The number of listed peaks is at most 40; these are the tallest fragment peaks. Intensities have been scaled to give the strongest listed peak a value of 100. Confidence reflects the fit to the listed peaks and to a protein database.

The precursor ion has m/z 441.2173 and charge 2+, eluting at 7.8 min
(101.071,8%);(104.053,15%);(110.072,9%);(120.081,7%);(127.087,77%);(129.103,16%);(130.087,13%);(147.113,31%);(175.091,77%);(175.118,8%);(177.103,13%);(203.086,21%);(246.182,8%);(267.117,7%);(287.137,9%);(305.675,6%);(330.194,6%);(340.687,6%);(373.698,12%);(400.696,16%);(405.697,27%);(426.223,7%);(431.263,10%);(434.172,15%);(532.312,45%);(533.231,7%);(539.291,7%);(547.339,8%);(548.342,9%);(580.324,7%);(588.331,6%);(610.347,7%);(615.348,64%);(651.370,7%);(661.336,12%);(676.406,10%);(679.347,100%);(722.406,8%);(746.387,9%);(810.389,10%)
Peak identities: [(147.11, "y1"), (246.18, "y2"), (431.26, "y4"), (532.31, "y5"), (679.35, "y6"), (810.39, "y7"), (405.70, "y7^2"), (203.09, "b2"), (129.10, "y1-H2O"), (130.09, "y1-NH3"), (615.35, "y6-CH4SO"), (661.34, "y6-H2O"), (746.39, "y7-CH4SO"), (373.70, "y7-CH4SO^2"), (175.09, "a2"), (287.14, "int. TNA"), (434.17, "int. M(ox)TNA"), (104.05, "immonium M")]
Ranked matches:
1. AMM(ox)TNAVK, 99%
Mods: oxidation on M3
Monoisotopic mass: 880.4147 Da
From protein: Cytochrome c-553 (cyf, P04032)
Protein positions: 79-86
Taxon: Nitratidesulfovibrio vulgaris

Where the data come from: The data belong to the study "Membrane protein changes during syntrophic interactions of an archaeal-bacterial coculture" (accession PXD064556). The study covers Nitratidesulfovibrio vulgaris str. Hildenborough and Methanococcus maripaludis S2. The study examines how membrane proteins change when the methanogenic archaeon Methanococcus maripaludis grows in syntrophic coculture with the bacterium Desulfovibrio vulgaris. Monocultures of each partner and cocultures were grown anaerobically in CCMA medium to stationary phase, in 5 biological replicates each, and analysed by label-free proteomics. Sample details: material: whole cells; medium: CCMA medium, anaerobic, 37 °C; time: stationary phase. Peptides were generated by digestion with trypsin. The instrument was Orbitrap Exploris 480, and the fragmentation method was HCD.